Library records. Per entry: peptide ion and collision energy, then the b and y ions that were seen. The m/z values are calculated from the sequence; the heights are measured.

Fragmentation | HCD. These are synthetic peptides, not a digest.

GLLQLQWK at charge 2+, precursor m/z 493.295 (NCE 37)
```
(815.477, 28) [y6]
(702.393, 31) [y5]
(574.335, 62) [y4]
(525.340, 1) [b5]
(461.251, 23) [y3]
(412.255, 3) [b4]
(408.242, 1) [y6^2+]
(351.700, 1) [y5^2+]
(333.192, 100) [y2]
(284.197, 14) [b3]
(171.113, 50) [b2]
(147.113, 26) [y1]
```

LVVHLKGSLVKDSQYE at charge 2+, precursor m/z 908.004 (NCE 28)
```
(1503.780, 8) [y13]
(1376.826, 10) [b13]
(1366.721, 27) [y12]
(1289.794, 17) [b12]
(1253.637, 55) [y11]
(1174.767, 14) [b11]
(1125.542, 56) [y10]
(1068.521, 10) [y9]
(1046.672, 58) [b10]
(981.489, 9) [y8]
(947.604, 16) [b9]
(868.405, 18) [y7]
(851.462, 5) [y15^2+]
(834.478, 100) [b15^2+]
(801.928, 41) [y14^2+]
(769.336, 56) [y6]
(752.946, 86) [b14^2+]
(752.394, 50) [y13^2+]
(747.488, 14) [b7]
(690.466, 33) [b6]
(688.917, 15) [b13^2+]
(645.401, 14) [b12^2+]
(641.241, 5) [y5]
(587.887, 11) [b11^2+]
(562.371, 92) [b5]
(526.214, 8) [y4]
(449.287, 76) [b4]
(439.182, 5) [y3]
(312.228, 6) [b3]
(311.124, 32) [y2]
(213.160, 32) [b2]
(148.060, 7) [y1]
```

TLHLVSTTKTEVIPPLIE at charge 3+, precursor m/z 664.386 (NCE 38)
```
(1423.816, 9) [b13]
(1310.731, 10) [b12]
(1239.719, 1) [y11]
(1211.663, 6) [b11]
(1082.620, 2) [b10]
(981.573, 3) [b9]
(853.478, 5) [b8]
(809.464, 3) [b15^2+]
(760.938, 2) [b14^2+]
(752.430, 4) [b7]
(712.411, 15) [b13^2+]
(655.869, 31) [b12^2+]
(651.382, 10) [b6]
(606.335, 19) [b11^2+]
(568.334, 32) [y5]
(564.350, 34) [b5]
(541.814, 3) [b10^2+]
(491.290, 4) [b9^2+]
(471.281, 6) [y4]
(465.282, 49) [b4]
(374.229, 1) [y3]
(352.198, 100) [b3]
(261.145, 57) [y2]
(215.139, 5) [b2]
(148.060, 64) [y1]
```

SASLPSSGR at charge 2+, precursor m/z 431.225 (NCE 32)
```
(703.373, 22) [y7]
(503.257, 100) [y5]
(406.204, 8) [y4]
(319.172, 2) [y3]
(252.132, 12) [y5^2+]
(246.108, 20) [b3]
(175.119, 15) [y1]
(159.076, 19) [b2]
```

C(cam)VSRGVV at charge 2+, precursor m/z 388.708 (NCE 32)
```
(659.329, 5) [b6]
(616.378, 28) [y6]
(560.261, 14) [b5]
(517.309, 100) [y5]
(503.239, 3) [b4]
(430.277, 3) [y4]
(347.138, 1) [b3]
(330.168, 3) [b6^2+]
(308.692, 1) [y6^2+]
(280.634, 5) [b5^2+]
(274.176, 1) [y3]
(260.106, 4) [b2]
(252.123, 2) [b4^2+]
(217.155, 1) [y2]
(118.086, 13) [y1]
```

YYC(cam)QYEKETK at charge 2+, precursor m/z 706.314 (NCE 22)
```
(1265.514, 29) [b9]
(1164.467, 71) [b8]
(1085.493, 59) [y8]
(1035.424, 6) [b7]
(925.463, 28) [y7]
(907.329, 20) [b6]
(797.404, 25) [y6]
(778.286, 8) [b5]
(634.341, 5) [y5]
(624.782, 49) [y9^2+]
(615.223, 13) [b4]
(543.250, 100) [y8^2+]
(505.298, 29) [y4]
(487.165, 23) [b3]
(377.203, 6) [y3]
(327.134, 26) [b2]
(248.160, 88) [y2]
(147.113, 19) [y1]
```

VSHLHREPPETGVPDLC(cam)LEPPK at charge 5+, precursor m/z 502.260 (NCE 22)
```
(1068.539, 2) [y9]
(882.955, 10) [b16^2+]
(856.460, 4) [y7]
(826.413, 32) [b15^2+]
(743.376, 21) [y6]
(720.373, 59) [b13^2+]
(670.839, 100) [b12^2+]
(642.328, 5) [b11^2+]
(642.316, 5) [b17^3+]
(591.804, 18) [b10^2+]
(583.345, 37) [y5]
(574.310, 3) [b5]
(551.278, 7) [b15^3+]
(534.773, 72) [y9^2+]
(480.585, 5) [b13^3+]
(478.757, 2) [b8^2+]
(470.261, 28) [y4]
(447.562, 13) [b12^3+]
(437.251, 2) [b4]
(428.733, 3) [y7^2+]
(428.555, 2) [b11^3+]
(394.872, 9) [b10^3+]
(372.191, 12) [y6^2+]
(341.218, 78) [y3]
(292.176, 5) [y5^2+]
(244.166, 8) [y2]
(187.108, 2) [b2]
(171.113, 5) [y3^2+]
(147.113, 8) [y1]
```

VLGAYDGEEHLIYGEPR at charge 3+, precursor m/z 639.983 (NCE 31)
```
(1299.633, 4) [y11]
(1113.569, 6) [y9]
(984.526, 8) [y8]
(909.936, 13) [y16^2+]
(853.394, 100) [y15^2+]
(847.467, 12) [y7]
(824.884, 12) [y14^2+]
(805.373, 3) [b8]
(789.365, 29) [y13^2+]
(734.383, 17) [y6]
(707.833, 15) [y12^2+]
(650.320, 21) [y11^2+]
(621.299, 24) [y5]
(619.309, 7) [b6]
(492.767, 3) [y8^2+]
(458.236, 14) [y4]
(401.214, 2) [y3]
(341.218, 4) [b4]
(272.172, 29) [y2]
(270.181, 14) [b3]
(213.160, 27) [b2]
(175.119, 8) [y1]
```

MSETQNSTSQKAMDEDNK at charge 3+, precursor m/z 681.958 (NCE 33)
```
(1165.515, 42) [y10]
(956.913, 73) [y17^2+]
(950.425, 59) [y8]
(848.876, 53) [y15^2+]
(822.330, 74) [y7]
(798.352, 48) [y14^2+]
(751.293, 39) [y6]
(734.323, 46) [y13^2+]
(677.301, 38) [y12^2+]
(620.252, 30) [y5]
(261.156, 100) [y2]
(219.080, 53) [b2]
(147.113, 44) [y1]
```

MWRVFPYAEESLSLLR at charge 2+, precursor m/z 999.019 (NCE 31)
```
(1822.920, 23) [b15]
(1709.836, 20) [b14]
(1523.810, 35) [y13]
(1424.742, 52) [y12]
(1277.674, 100) [y11]
(1180.561, 35) [b9]
(1017.557, 21) [y9]
(840.459, 18) [y14^2+]
(817.478, 25) [y7]
(720.365, 26) [b5]
(688.435, 47) [y6]
(474.228, 72) [b3]
(318.127, 26) [b2]
(288.203, 25) [y2]
(175.119, 84) [y1]
```

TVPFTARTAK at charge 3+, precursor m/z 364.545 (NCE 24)
```
(794.452, 24) [y7]
(647.383, 43) [y6]
(546.336, 5) [y5]
(475.299, 1) [y4]
(473.261, 12) [b9^2+]
(446.256, 100) [y8^2+]
(437.743, 9) [b8^2+]
(397.730, 11) [y7^2+]
(324.195, 3) [y6^2+]
(298.176, 12) [b3]
(201.123, 18) [b2]
(147.113, 3) [y1]
```

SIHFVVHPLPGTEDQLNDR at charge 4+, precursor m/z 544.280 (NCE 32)
```
(1030.583, 21) [b9]
(917.499, 9) [b8]
(820.446, 25) [b7]
(760.358, 29) [y6]
(707.878, 10) [b13^2+]
(683.388, 24) [b6]
(645.331, 29) [y5]
(592.832, 21) [b11^2+]
(584.319, 12) [b5]
(517.273, 98) [y4]
(515.795, 42) [b9^2+]
(485.251, 16) [b4]
(410.727, 7) [b7^2+]
(404.189, 100) [y3]
(338.182, 27) [b3]
(290.146, 18) [y2]
(243.129, 19) [b4^2+]
(201.123, 31) [b2]
(175.119, 36) [y1]
```

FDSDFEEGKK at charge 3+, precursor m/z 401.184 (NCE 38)
```
(852.410, 32) [y7]
(737.383, 54) [y6]
(590.314, 68) [y5]
(465.162, 20) [b4]
(461.272, 83) [y4]
(426.709, 5) [y7^2+]
(369.195, 14) [y6^2+]
(350.135, 18) [b3]
(332.229, 100) [y3]
(275.208, 34) [y2]
(263.103, 99) [b2]
(166.618, 6) [y3^2+]
(147.113, 76) [y1]
```